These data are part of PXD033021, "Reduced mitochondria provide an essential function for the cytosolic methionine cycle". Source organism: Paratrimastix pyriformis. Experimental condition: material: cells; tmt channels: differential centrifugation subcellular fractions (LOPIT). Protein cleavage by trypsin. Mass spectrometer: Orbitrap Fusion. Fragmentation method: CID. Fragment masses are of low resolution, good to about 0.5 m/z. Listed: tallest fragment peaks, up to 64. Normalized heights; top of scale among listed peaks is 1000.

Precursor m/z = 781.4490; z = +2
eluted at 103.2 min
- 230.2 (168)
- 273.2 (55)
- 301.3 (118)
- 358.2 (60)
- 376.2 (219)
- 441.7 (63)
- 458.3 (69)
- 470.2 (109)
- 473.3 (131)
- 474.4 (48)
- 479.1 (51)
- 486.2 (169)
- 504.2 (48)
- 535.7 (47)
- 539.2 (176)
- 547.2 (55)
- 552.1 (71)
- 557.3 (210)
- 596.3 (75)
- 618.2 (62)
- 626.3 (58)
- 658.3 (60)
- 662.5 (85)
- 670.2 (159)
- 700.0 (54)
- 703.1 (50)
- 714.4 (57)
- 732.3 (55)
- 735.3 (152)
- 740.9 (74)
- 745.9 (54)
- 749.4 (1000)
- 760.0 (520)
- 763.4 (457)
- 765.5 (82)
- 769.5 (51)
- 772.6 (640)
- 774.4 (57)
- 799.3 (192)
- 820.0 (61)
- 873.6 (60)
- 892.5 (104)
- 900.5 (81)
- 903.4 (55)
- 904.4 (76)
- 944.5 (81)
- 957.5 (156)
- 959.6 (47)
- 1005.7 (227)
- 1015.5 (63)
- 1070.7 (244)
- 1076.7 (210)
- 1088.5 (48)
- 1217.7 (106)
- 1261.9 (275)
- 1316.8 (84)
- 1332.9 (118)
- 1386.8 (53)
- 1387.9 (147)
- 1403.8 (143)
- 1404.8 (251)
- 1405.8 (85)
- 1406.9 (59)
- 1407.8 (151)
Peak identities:
- precursor-H2O 2+, 772.6
- y7, 763.4
- y12, 1261.9
- b9, 1070.7
- y9, 1005.7
- b4, 557.3
- y10, 1076.7
- b6, 799.3
- b4-H2O, 539.2
- b3, 486.2
- b5, 670.2
- b8, 957.5
- b12, 1387.9
- b1, 301.3
- b10, 1217.7
- y8, 892.5
- y6, 662.5
- b11, 1316.8
- b7, 900.5
- a3, 458.3
- b2, 358.2
- a1, 273.2
Potential peptides:
1. [TMT6plex]-AGQALETGLFVAR - secure
PTMs: a TMT 6/10/11-plex tag on the N-terminus; Molecular formula: C67[13C]4H117N18[15N]O20; Precursor mass error: +0.5 ppm; Explained intensity: 45%; Observed mass: 1560.883 Da; Residues the ladder does not order: none